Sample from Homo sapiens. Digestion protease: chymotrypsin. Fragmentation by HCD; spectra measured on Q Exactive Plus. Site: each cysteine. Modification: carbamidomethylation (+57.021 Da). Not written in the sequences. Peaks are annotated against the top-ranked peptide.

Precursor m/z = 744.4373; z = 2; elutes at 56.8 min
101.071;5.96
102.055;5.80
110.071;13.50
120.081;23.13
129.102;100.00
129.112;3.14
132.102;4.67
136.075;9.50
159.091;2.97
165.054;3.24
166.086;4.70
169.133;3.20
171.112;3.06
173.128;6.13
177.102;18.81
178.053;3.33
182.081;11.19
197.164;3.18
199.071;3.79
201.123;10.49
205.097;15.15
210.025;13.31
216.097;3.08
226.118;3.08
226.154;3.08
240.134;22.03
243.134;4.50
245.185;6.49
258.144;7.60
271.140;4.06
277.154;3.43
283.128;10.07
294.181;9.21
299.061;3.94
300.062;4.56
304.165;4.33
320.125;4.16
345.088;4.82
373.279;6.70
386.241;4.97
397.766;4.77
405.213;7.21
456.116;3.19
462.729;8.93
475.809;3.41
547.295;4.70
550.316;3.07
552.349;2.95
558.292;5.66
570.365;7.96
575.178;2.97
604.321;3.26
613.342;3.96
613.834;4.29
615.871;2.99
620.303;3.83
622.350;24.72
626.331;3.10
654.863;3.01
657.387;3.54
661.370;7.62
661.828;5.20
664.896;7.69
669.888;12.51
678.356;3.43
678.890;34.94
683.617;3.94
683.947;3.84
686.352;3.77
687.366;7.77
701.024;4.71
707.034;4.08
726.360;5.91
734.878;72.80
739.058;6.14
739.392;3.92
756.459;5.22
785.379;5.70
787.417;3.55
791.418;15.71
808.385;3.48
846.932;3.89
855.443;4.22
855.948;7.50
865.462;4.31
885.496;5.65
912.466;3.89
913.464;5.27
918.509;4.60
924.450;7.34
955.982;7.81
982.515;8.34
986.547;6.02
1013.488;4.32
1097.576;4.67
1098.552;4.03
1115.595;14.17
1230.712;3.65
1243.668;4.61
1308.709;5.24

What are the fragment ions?
102.055 is E immonium, 132.102 is y1, 240.134 is b2-H2O, 245.185 is y2, 258.144 is b2, 373.279 is y3, 386.241 is b3, 552.349 is b5-H2O, 558.292 is b10++, 570.365 is b5, 613.342 is b11-H2O++, 613.834 is b11-NH3++, 615.871 is y11++, 622.350 is b11++, 657.387 is b6, 669.888 is b12-H2O++, 678.890 is b12++, 756.459 is b7, 885.496 is b8, 918.509 is y8, 986.547 is b9, 1097.576 is b10-H2O, 1098.552 is b10-NH3, 1115.595 is b10, 1230.712 is y11, 1243.668 is b11

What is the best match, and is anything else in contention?
KEKALSVETEKLL - 0.99

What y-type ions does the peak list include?
y1, y2, y3, y8 and y11.

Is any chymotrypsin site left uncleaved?
2 in total, after L5 and L12.

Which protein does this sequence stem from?
RNA-binding protein RO60 (RO60, P10155), residues 214 to 226.